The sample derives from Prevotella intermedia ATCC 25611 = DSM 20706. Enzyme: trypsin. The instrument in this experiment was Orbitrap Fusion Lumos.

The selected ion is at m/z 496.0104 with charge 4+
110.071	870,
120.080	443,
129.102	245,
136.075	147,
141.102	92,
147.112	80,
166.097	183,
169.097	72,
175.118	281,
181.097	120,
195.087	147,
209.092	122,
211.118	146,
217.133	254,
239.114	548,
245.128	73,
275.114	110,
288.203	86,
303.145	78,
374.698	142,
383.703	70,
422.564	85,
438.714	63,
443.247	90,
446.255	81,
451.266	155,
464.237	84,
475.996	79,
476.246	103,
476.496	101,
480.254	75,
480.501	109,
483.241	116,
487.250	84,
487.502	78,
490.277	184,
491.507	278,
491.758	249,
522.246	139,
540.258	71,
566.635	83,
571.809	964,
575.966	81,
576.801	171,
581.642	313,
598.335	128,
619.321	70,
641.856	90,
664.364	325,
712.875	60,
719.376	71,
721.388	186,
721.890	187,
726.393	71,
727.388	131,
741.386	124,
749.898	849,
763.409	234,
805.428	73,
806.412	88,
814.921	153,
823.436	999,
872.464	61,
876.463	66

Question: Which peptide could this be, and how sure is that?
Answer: HTPFGNK(+57.02)YRPQFYLR, 0.90

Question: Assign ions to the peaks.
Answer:
H immonium: 110.071
F immonium: 120.080
Y immonium: 136.075
y1+: 175.118
a2+: 211.118
internal-PF-CO: 217.133
b2+: 239.114
internal-PF: 245.128
y2+: 288.203
y9+++: 443.247
y3+: 451.266
y7++: 490.277
precursor-H2O++++: 491.507
precursor-NH3++++: 491.758
b5-H2O+: 522.246
b5+: 540.258
y8++: 571.809
y13+++: 581.642
y4+: 598.335
b10-H2O++: 619.321
y9++: 664.364
y10-NH3++: 712.875
y10++: 721.388
y10++ M+1: 721.890
y5+: 726.393
y11-NH3++: 741.386
y11++: 749.898
y6-NH3+: 806.412
y12-NH3++: 814.921

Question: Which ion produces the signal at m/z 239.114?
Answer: That peak, m/z 239.114, is b2+: the first 2 residues (HT), charge 1+.